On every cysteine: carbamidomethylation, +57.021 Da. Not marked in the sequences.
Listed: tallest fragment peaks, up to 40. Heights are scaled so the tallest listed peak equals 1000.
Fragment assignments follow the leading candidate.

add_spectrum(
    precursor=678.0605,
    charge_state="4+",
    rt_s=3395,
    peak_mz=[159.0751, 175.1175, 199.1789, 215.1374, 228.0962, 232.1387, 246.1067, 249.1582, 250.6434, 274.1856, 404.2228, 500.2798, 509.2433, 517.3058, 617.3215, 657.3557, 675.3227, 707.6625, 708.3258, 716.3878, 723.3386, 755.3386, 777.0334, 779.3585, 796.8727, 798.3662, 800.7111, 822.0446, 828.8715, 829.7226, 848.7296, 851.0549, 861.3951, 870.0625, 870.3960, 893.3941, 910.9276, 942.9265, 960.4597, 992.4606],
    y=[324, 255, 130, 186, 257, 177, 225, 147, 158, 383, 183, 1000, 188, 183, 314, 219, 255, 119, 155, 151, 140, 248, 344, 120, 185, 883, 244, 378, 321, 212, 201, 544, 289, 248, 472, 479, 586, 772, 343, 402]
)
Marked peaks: y22 3+ 798.3662, y16 2+ 942.9265, y16-CH4SO 2+ 910.9276, y24 3+ 851.0549, y15 2+ 893.3941, y25 3+ isotope 870.3960, y17 2+ 992.4606, y23 3+ 822.0446, y17-CH4SO 2+ 960.4597, b2 159.0751, y14 2+ 828.8715, y15-CH4SO 2+ 861.3951, b3-H2O 228.0962, y12 2+ 675.3227, y1 175.1175, y13 2+ 755.3386, y25 3+ 870.0625, b3 246.1067, y14-CH4SO 2+ 796.8727, y2 232.1387, y6 708.3258, y13-CH4SO 2+ 723.3386, y21 3+ 779.3585, y18 3+ 707.6625
Call: TGSAGGTGHVVEFCGEAIRDLSM[+15.9949]EGR
Match confidence: secure, 99%
Formula: C110H177N35O41S2
Intensity explained: 66%
Bond coverage: 15 of 25
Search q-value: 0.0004
Stretches of unproven order: G6-G8, G15-D20, L21-E24

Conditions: Protease used: trypsin. Instrument: Orbitrap Fusion Lumos (fragmentation by HCD).